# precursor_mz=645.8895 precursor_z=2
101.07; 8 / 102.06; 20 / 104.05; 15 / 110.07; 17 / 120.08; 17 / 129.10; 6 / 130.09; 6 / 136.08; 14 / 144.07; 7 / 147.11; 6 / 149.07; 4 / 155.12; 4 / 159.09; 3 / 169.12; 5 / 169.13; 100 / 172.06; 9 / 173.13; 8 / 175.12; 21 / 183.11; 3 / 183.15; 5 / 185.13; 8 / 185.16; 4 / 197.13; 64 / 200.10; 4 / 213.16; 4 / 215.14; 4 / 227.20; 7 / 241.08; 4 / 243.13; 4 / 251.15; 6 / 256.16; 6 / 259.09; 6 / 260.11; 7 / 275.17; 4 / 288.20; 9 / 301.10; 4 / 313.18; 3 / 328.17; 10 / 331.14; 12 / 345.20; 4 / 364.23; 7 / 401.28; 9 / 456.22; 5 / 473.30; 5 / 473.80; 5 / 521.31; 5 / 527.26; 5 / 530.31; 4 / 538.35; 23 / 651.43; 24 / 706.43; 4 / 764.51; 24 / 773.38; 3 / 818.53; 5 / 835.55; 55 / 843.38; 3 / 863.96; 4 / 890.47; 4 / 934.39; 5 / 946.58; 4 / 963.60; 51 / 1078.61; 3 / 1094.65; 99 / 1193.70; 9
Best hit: PVMQALLHIIR
Estimated confidence: confident, 99%
Modified residues: none
Chemical formula: C59H103N17O13S
Precursor error: +0.2 ppm
Backbone bonds with an ion: 10 of 10
Fragment matches:
101.07; 8 "Imm-Q" / 102.06; 20 "unknown" / 104.05; 15 "Imm-M" / 110.07; 17 "Imm-H" / 120.08; 17 "unknown" / 129.10; 6 "unknown" / 130.09; 6 "unknown" / 136.08; 14 "unknown" / 144.07; 7 "unknown" / 147.11; 6 "unknown" / 149.07; 4 "unknown" / 155.12; 4 "unknown" / 159.09; 3 "unknown" / 169.12; 5 "unknown" / 169.13; 100 "a2" / 172.06; 9 "unknown" / 173.13; 8 "unknown" / 175.12; 21 "y1" / 183.11; 3 "unknown" / 183.15; 5 "unknown" / 185.13; 8 "internal AL" / 185.16; 4 "unknown" / 197.13; 64 "b2" / 200.10; 4 "internal QA" / 213.16; 4 "unknown" / 215.14; 4 "unknown" / 227.20; 7 "unknown" / 241.08; 4 "unknown" / 243.13; 4 "unknown" / 251.15; 6 "internal LH" / 256.16; 6 "unknown" / 259.09; 6 "unknown" / 260.11; 7 "internal MQ" / 275.17; 4 "unknown" / 288.20; 9 "y2" / 301.10; 4 "unknown" / 313.18; 3 "internal QAL" / 328.17; 10 "b3" / 331.14; 12 "internal MQA" / 345.20; 4 "unknown" / 364.23; 7 "internal LLH" / 401.28; 9 "y3" / 456.22; 5 "b4" / 473.30; 5 "unknown" / 473.80; 5 "y8-NH3^2" / 521.31; 5 "y4-NH3" / 527.26; 5 "b5" / 530.31; 4 "unknown" / 538.35; 23 "y4" / 651.43; 24 "y5" / 706.43; 4 "unknown" / 764.51; 24 "y6" / 773.38; 3 "unknown" / 818.53; 5 "unknown" / 835.55; 55 "y7" / 843.38; 3 "unknown" / 863.96; 4 "unknown" / 890.47; 4 "unknown" / 934.39; 5 "unknown" / 946.58; 4 "y8-NH3" / 963.60; 51 "y8" / 1078.61; 3 "unknown" / 1094.65; 99 "y9" / 1193.70; 9 "y10"

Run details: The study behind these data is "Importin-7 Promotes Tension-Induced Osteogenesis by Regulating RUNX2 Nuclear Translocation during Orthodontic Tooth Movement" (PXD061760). Species sampled: Rattus norvegicus. BMSCs after 24 h cyclic tensile strain lysed in IP buffer; immunoprecipitation with anti-IPO7 or IgG on Protein A/G magnetic beads; LC-MS/MS on Q Exactive with HCD fragmentation. Recorded for this sample: material: bone marrow mesenchymal stem cells (lysate); pull-down: anti-IPO7 antibody; extract: immunoprecipitate. Digested with trypsin. Spectra from Q Exactive. The software merged each recognised isotope cluster into one peak at charge 1.